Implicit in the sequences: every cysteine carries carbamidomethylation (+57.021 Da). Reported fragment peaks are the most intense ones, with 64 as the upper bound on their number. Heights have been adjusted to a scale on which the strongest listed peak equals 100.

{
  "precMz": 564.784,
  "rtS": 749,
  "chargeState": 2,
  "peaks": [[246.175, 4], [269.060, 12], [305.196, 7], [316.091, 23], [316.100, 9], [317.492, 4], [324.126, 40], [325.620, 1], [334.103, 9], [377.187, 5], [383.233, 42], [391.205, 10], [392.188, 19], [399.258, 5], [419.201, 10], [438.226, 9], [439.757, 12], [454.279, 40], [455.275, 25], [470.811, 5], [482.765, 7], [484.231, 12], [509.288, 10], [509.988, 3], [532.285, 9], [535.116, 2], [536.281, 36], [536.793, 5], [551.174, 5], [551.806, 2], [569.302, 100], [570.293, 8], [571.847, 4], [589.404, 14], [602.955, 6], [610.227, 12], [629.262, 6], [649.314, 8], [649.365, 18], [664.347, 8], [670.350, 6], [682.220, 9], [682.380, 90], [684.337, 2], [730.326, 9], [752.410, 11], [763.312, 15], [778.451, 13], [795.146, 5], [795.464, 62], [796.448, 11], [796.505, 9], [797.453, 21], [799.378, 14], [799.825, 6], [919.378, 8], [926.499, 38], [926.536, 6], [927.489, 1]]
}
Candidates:
#1 DSMLLN(deam)AHVK | 98%
Modified residues: deamidation on N6 | Cleavages seen: 7 of 9 | Protein match: Zona pellucida sperm-binding protein 2 (Zp2, P20239) | Organism: Mus musculus | Stretches of unproven order: D1-S2, V9-K10
Matched peaks:
246.175 y2
316.100 b3-H2O
324.126 internal-N(deam)AH
334.103 b3
383.233 y3
454.279 y4
569.302 y5
682.380 y6
778.451 y7-NH3
795.464 y7
926.499 y8

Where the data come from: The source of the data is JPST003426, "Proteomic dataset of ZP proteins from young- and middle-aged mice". The sample derives from Mus musculus. Zona pellucida isolated from MII oocytes. Conditions of this sample: material: zona pellucida from MII oocytes. enzyme=trypsin.